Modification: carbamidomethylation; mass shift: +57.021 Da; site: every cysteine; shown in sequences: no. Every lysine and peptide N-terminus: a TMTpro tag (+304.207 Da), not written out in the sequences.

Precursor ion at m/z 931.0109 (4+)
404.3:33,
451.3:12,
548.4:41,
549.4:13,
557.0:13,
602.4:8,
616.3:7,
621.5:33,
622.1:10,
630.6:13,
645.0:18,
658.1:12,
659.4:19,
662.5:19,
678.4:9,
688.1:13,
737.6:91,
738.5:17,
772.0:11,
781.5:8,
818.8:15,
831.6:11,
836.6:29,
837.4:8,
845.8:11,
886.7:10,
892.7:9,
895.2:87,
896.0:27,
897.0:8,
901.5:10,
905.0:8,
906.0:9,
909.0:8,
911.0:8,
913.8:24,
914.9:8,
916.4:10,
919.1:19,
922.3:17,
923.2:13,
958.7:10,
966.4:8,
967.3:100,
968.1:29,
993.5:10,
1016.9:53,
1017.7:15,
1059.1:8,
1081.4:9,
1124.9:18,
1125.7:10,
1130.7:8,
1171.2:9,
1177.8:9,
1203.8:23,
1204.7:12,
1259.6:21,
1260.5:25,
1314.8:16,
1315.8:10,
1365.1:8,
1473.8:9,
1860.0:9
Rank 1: VPDTNVSLEDVSEVAPEKPITTENPK (secure, 99%)
Mods: only the fixed ones; Elemental formula: C145[13C]21H273N33[15N]6O55; Calculated mass: 3720.0291 Da; Cleavages seen: 18 of 25; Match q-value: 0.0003; Residues whose order the peaks leave open: P2-D3, T4-N5, V6-L8, P16-E17, P19-I20, T22-E23
Peaks accounted for: 451.3 = y_1; 548.4 = y_2; 662.5 = y_3; 892.7 = y_5; 993.5 = y_6; 1203.8 = y_8; 602.4 = y_8^2; 818.8 = y_9^2; 967.3 = y_12^2; 1016.9 = y_13^2; 678.4 = y_13^3; 1081.4 = y_14^2; 1124.9 = y_15^2; 404.3 = b_1; 616.3 = b_3; 831.6 = b_5; 1130.7 = b_8; 630.6 = b_9^2; 688.1 = b_10^2; 1473.8 = b_11; 737.6 = b_11^2; 845.8 = b_13^2; 895.2 = b_14^2; 1860.0 = b_15; 1365.1 = b_20^2; 836.6 = b_13-H2O^2; 1259.6 = b_9 or b_18^2; 549.4 = y_2 13C; 1204.7 = y_8 13C

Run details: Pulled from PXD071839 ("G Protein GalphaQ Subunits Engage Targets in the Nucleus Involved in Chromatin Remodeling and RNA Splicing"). Taxonomy: Homo sapiens. Conditions of this sample: strain: HEK293A; material: cells; extract: streptavidin pulldown of biotinylated proteins; multiplexed conditions: Galphaq(Q209L)-TurboID, Galphaq(wild type)-TurboID, TurboID-CaaX control. The sample was digested using trypsin. MS instrument: Orbitrap Fusion | fragmentation: CID. Fragments were measured at unit resolution, so match them within 0.5 m/z.